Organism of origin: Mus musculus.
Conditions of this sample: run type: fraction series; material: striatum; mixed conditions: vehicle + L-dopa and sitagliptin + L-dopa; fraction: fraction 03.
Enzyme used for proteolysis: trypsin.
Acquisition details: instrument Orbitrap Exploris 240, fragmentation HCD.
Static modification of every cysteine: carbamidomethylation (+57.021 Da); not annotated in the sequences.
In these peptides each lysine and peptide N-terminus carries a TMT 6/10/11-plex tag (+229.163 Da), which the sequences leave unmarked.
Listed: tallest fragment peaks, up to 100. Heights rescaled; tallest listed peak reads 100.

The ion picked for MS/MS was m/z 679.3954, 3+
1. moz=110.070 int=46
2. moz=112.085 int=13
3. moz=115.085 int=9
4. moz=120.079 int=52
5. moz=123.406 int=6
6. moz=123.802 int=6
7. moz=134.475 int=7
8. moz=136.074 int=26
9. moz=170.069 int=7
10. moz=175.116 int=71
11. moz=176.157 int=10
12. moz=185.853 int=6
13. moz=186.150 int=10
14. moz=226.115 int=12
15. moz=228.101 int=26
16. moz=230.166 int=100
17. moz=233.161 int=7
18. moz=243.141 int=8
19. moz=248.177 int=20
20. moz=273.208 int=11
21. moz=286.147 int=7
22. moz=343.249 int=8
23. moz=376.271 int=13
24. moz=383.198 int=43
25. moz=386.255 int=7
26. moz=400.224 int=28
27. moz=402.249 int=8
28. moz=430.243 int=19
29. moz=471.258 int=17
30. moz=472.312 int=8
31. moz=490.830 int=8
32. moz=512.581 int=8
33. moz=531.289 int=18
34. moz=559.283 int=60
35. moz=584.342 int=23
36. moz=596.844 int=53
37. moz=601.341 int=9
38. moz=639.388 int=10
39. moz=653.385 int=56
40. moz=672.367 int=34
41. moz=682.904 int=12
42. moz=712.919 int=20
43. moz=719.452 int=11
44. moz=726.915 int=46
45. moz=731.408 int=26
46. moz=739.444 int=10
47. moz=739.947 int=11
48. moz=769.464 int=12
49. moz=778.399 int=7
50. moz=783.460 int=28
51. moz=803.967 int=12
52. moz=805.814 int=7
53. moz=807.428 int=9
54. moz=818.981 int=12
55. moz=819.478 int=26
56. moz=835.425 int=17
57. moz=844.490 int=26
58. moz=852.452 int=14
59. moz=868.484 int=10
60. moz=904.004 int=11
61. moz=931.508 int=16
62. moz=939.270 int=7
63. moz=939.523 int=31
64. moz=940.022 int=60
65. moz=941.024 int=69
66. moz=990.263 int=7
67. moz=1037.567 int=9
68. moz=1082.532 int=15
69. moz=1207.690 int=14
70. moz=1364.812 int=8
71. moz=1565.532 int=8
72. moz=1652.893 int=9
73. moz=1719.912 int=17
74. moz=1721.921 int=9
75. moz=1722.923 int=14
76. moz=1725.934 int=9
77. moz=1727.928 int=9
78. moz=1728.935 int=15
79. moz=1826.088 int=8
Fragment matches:
* 175.116 = y1
* 400.224 = y4
* 471.258 = y5
* 584.342 = y6
* 731.408 = y7
* 844.490 = y8
* 1364.812 = y10
* 682.904 = y10++
* 739.444 = y11++
* 803.967 = y12++
* 868.484 = y13++
* 430.243 = b2
* 559.283 = b3
* 672.367 = b4
* 835.425 = b5
* 596.844 = b6++
* 653.385 = b7++
* 726.915 = b8++
* 783.460 = b9++
* 818.981 = b10++
* 286.147 = y3-NH3
* 383.198 = y4-NH3
* 273.208 = a1
* 402.249 = a2
* 531.289 = a3
* 807.428 = a5
* 226.115 = internal-APG
* 112.085 = imm(R-NH3)
* 120.079 = imm(F)
* 136.074 = imm(Y)
* 230.166 = whole tag
* 739.947 = y11++ isotope
Candidate sequences:
- AEEIYKLFLAPGAR: confident
Mods: only the fixed ones; Chemical formula: C90[13C]8H156N20[15N]2O24; Precursor error: -11.2 ppm; Share of listed intensity explained: 56%; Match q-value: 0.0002; Protein: Regulator of G-protein signaling 9 (Rgs9, O54828); Species: Mus musculus; Precursor neutral mass: 2035.164 Da; Order taken from the database: P11-A13